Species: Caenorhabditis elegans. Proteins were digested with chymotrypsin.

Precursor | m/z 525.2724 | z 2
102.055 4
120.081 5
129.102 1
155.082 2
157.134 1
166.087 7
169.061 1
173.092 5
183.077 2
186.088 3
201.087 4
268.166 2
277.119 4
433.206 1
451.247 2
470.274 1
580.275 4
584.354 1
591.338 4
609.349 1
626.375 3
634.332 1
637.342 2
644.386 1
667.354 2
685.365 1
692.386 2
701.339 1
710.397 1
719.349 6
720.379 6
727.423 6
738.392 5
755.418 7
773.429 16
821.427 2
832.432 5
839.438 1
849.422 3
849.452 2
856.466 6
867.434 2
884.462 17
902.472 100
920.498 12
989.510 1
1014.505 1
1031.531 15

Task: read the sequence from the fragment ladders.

The 2+ precursor at m/z 525.2724 corresponds to a neutral mass of 1048.530 Da.

We read the y series from the C-terminus, starting from water plus a proton (19.018):
y1 166.087: +147.069 = F
y? 580.275: +414.188 = a gap of unknown composition
y? 920.498: +340.223 = a gap of unknown composition
What is left from the last y ion to MH+: 129.04 = E

b ions: N-terminus first, starting mass one proton (1.007):
b2 201.087: +200.080 = maybe A + E; order not shown
b4 470.274: +269.187 = maybe L/I + R; order not shown
b5 626.375: +156.101 = R
b6 755.418: +129.043 = E
b7 884.462: +129.044 = E
Between the last b ion and the whole peptide (MH+ - H2O): 147.06 = F

b 201.087 plus y 920.498 differs from the neutral mass plus two protons by 71.04 = A

The steps fix EA[269.187]REEF, where a mass stands for residues that they leave open.

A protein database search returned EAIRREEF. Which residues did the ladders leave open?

IR accounts for the 269.187 gap (calc. 269.185).
Total: 1048.530 Da calculated, 1048.530 Da from the precursor.

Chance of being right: 99%
Matched peaks: {"166.087": "y1 +F", "580.275": "y4 +REE", "920.498": "y7 +AIR", "201.087": "b2 +EA", "470.274": "b4 +IR", "626.375": "b5 +R", "755.418": "b6 +E", "884.462": "b7 +E", "277.119": "y2-H2O", "719.349": "y5-NH3", "832.432": "y6-NH3", "183.077": "b2-H2O", "609.349": "b5-NH3", "738.392": "b6-NH3", "867.434": "b7-NH3", "102.055": "a1", "173.092": "a2", "727.423": "a6", "856.466": "a7", "120.081": "immonium F"}